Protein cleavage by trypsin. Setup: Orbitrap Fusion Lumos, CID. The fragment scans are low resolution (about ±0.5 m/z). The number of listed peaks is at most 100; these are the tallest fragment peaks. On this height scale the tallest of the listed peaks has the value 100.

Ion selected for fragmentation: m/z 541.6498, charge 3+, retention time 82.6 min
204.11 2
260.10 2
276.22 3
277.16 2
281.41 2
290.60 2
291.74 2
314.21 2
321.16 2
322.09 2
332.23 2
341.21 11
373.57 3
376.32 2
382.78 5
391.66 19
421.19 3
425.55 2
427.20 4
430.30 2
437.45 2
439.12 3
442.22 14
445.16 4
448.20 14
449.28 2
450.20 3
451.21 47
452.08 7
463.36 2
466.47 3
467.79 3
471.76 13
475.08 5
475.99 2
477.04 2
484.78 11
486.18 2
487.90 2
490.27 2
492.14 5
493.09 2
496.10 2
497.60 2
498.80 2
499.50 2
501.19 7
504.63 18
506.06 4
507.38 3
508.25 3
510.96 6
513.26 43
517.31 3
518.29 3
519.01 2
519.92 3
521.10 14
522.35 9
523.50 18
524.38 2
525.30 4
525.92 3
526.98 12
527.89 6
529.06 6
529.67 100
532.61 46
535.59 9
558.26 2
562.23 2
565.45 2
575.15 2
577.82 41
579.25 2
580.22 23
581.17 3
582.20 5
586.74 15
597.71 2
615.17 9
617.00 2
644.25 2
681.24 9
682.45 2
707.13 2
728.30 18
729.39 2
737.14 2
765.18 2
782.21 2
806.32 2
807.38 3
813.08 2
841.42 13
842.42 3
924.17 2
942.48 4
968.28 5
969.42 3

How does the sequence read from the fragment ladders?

The 3+ precursor at m/z 541.6498 corresponds to a neutral mass of 1621.928 Da.

Starting from water plus a proton (19.018), the y series reads from the C-terminus:
y1 451.21: +432.19 = K(+304.21)
y2 580.22: +129.01 = E
y3 681.24: +101.02 = T
The gap from the last y ion to the whole peptide (MH+) is 941.69, which corresponds to a stretch of undetermined residues

b ions: N-terminus first, starting mass one proton (1.007):
b? 486.18: +485.17 = a stretch of undetermined residues
b? 615.17: +128.99 = E
b? 728.30: +113.13 = L/I
b? 841.42: +113.12 = L/I
b? 942.48: +101.06 = T
Taking water and the last b ion from MH+ leaves 662.44 = a stretch of undetermined residues

Putting the steps together: [485.17]ELLTTEK[+304.2071]. This is not a full sequence. Mass does not tell L from I, so L stands for either.

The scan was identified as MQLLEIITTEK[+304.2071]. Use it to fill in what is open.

Gap 485.17 -> MQLL (485.267)
Whole peptide: calculated 1621.929 Da, measured 1621.928.

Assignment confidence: 99%
Ion assignments: 341.21 y3^2, 391.66 y4^2, 448.20 y5^2, 451.21 y1, 452.08 y1 13C, 471.76 b8^2, 486.18 b4, 504.63 y6^2, 513.26 b9-H2O^2, 522.35 b9^2, 535.59 precursor-H2O^3, 577.82 b10-H2O^2, 580.22 y2, 581.17 y2 13C, 586.74 b10^2, 615.17 b5, 681.24 y3, 728.30 b6, 729.39 b6 13C, 841.42 b7, 842.42 b7 13C, 942.48 b8